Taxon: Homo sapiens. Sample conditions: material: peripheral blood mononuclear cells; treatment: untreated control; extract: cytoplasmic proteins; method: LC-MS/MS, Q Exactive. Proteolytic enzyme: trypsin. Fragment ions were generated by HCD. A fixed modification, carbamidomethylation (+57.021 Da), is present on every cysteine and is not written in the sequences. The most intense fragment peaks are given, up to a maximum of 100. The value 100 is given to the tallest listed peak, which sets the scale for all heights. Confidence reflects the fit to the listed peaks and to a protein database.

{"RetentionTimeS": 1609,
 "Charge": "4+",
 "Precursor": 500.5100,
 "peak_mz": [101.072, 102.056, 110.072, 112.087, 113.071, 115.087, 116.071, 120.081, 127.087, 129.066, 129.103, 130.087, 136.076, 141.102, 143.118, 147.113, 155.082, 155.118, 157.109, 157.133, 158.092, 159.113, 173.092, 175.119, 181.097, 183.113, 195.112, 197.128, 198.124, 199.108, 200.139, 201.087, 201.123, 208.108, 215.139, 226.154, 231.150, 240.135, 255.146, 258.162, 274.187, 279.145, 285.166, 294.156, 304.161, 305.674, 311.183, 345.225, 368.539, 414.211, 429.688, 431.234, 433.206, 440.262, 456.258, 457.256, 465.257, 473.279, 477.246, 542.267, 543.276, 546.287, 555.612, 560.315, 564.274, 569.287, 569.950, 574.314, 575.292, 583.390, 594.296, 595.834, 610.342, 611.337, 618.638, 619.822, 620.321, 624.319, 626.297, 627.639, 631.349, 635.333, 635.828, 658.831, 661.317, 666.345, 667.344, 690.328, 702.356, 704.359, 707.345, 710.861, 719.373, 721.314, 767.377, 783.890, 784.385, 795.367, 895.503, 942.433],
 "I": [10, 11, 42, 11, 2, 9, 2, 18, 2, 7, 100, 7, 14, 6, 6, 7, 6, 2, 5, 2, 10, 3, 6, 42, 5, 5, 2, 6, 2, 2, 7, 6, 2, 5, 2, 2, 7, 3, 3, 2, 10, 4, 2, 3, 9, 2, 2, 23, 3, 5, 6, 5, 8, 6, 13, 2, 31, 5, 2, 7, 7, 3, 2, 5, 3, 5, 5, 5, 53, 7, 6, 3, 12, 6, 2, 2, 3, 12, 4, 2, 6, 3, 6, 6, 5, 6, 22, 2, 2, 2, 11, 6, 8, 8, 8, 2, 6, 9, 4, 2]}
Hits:
- KFPGRPEEEYRHQLGR	98%
Modified residues: none
Chemical formula: C88H135N29O25
Mass error: -3.7 ppm
From protein: ATP-binding cassette sub-family F member 3 (ABCF3, Q9NUQ8)
Organism: Homo sapiens
Order not shown by the fragments: P3-R5, P6-E7, Y10-R11, L14-G15
What each peak is: imm Q (101.072), imm E (102.056), imm H (110.072), imm R-NH3 (112.087), imm F (120.081), imm Y (136.076), y1-H2O (157.109), y1-NH3 (158.092), y1 (175.119), b2-H2O (258.162), b5-NH3^2 (285.166), y5^2 (305.674), internal PGR (311.183), y3 (345.225), y4-NH3 (456.258), y7^2 (465.257), y4 (473.279), y14^3 (575.292), y9^2 (594.296), y5 (610.342), y15^3 (624.319), y11^2 (707.345)